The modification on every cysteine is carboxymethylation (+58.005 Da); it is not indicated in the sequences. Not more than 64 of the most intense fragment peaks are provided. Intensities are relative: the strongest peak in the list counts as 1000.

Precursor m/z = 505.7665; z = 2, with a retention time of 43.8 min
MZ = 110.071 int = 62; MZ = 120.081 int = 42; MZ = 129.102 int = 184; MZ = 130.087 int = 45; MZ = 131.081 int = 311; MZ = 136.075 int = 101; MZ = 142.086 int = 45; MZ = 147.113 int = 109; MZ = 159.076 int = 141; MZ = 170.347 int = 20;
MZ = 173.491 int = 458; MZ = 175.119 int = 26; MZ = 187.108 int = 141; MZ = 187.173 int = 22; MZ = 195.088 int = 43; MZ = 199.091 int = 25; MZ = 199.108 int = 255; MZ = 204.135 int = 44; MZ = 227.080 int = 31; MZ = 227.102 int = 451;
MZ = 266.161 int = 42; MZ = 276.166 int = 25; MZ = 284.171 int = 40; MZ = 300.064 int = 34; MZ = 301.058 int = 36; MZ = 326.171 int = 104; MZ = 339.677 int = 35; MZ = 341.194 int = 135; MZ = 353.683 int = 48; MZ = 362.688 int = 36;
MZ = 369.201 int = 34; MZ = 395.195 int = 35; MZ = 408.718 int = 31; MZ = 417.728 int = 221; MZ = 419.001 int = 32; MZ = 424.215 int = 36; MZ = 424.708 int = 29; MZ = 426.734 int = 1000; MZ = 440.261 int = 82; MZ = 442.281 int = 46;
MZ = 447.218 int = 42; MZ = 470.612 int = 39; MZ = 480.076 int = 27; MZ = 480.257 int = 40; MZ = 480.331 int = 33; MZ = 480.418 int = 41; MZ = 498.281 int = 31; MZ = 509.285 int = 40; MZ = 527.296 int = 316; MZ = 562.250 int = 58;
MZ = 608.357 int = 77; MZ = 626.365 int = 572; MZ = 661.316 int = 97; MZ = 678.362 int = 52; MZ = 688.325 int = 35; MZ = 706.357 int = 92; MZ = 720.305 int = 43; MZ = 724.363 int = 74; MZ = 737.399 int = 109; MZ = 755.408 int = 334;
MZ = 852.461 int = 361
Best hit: SAPEVSVGHK
Conf.: very strong, 99%
Also possible: none close
Formula: C43H71N13O15; Calculated monoisotopic mass: 1009.5193 Da; Error: -0.8 ppm; Bond coverage: 8 of 9; Protein match: Neuroblast differentiation-associated protein AHNAK (AHNAK, Q09666); Location: 332-341; Protein's organism: Homo sapiens; Neutral mass: 1009.518 Da; Specificity: one end was not made by the enzyme; Order not fixed by the main ion series: S1-A2
Annotated peaks:
* 426.734 = y8++
* 626.365 = y6
* 227.102 = int(PE)
* 852.461 = y8
* 755.408 = y7
* 527.296 = y5
* 131.081 = a2
* 199.108 = int(PE-CO)
* 417.728 = y8-H2O++
* 129.102 = y1-H2O
* 187.108 = int(VS)
* 159.076 = b2
* 341.194 = y3
* 147.113 = y1
* 737.399 = y7-H2O
* 326.171 = int(PEV)
* 440.261 = y4
* 608.357 = y6-H2O
* 110.071 = imm(H)
* 130.087 = y1-NH3
* 195.088 = int(GH)
* 266.161 = y2-H2O
* 284.171 = y2
* 509.285 = y5-H2O
* 369.201 = y7-H2O++

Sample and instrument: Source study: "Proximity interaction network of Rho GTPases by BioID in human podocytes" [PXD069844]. Sample source (organism): Homo sapiens. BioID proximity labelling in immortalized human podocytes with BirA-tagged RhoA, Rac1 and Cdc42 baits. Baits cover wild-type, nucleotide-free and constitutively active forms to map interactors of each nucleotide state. Conditions of this sample: material: immortalized podocytes, streptavidin pulldown. The digestion used trypsin. The spectra were recorded on Orbitrap Fusion.